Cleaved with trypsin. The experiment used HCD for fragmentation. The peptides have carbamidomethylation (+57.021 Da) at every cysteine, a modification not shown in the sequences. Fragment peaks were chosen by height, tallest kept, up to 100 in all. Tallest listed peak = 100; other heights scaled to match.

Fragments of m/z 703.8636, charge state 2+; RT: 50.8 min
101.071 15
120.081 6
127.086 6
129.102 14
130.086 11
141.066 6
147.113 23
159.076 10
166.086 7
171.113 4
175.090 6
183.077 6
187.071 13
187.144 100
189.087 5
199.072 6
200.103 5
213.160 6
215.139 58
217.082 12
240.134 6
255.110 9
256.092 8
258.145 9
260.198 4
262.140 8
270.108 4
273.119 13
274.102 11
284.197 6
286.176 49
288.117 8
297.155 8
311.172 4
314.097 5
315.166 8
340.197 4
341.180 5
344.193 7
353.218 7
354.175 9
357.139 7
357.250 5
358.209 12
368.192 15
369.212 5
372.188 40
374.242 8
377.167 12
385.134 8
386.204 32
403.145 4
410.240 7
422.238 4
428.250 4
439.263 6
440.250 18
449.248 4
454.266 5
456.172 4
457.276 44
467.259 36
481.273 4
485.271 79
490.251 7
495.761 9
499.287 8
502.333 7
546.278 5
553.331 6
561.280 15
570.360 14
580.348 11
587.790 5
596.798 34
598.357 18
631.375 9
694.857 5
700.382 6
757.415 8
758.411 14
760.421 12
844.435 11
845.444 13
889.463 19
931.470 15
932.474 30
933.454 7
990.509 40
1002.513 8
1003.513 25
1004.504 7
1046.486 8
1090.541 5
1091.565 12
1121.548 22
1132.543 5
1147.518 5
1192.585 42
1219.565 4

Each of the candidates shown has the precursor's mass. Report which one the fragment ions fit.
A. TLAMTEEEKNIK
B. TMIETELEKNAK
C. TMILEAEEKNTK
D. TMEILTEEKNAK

It is A, TLAMTEEEKNIK. Ion types: b and y; matched: 16 for A, 1 for B, 1 for C and 1 for D.

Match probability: 0.99
Labelled peaks:
129.102  y1-H2O
130.086  y1-NH3
147.113  y1
187.144  a2
215.139  b2
260.198  y2
286.176  b3
354.175  internal EKN-H2O
372.188  internal EKN
374.242  y3
485.271  internal EKNI
495.761  y8^2
502.333  y4
561.280  y9^2
587.790  y10-H2O^2
596.798  y10^2
631.375  y5
694.857  p-H2O^2
760.421  y6
889.463  y7
990.509  y8
1121.548  y9
1147.518  b10
1192.585  y10